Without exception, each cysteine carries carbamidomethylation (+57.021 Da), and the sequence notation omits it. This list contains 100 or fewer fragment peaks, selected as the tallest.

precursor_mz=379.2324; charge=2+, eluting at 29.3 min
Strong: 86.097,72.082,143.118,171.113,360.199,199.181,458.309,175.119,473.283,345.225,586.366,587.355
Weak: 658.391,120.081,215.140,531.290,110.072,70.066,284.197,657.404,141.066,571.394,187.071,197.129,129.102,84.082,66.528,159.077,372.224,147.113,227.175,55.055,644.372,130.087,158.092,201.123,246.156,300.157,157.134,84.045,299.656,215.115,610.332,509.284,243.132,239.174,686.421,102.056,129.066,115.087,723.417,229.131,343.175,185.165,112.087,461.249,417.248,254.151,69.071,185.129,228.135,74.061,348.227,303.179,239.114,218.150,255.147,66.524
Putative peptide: ADILVAR - highly likely, 85%; anything else - less likely, 15%
Chemical formula: C33H60N10O10
Monoisotopic mass: 756.4494 Da
Marked peaks: 86.097 (Imm-L/I), 72.082 (Imm-V), 199.181 (internal IL-CO), 458.309 (y4), 175.119 (y1), 345.225 (y3), 284.197 (internal LVA), 571.394 (y5), 187.071 (b2), 159.077 (a2), 227.175 (internal IL), 158.092 (y1-NH3), 246.156 (y2), 300.157 (b3), 686.421 (y6), 229.131 (y2-NH3), 112.087 (Imm-R-NH3)
Likely also present: AVELLTHGPAK (3+, m/z 379.22): 147.113 (y1), 171.113 (b2), 218.150 (y2), 372.224 (y4), 509.284 (y5), 610.332 (y6), 723.417 (y7)

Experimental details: The origin of the sample is Myxococcus xanthus DK 1622. Sample details: strain: DK1622 derivative. Cleavage enzyme: trypsin. These spectra were measured on Q Exactive.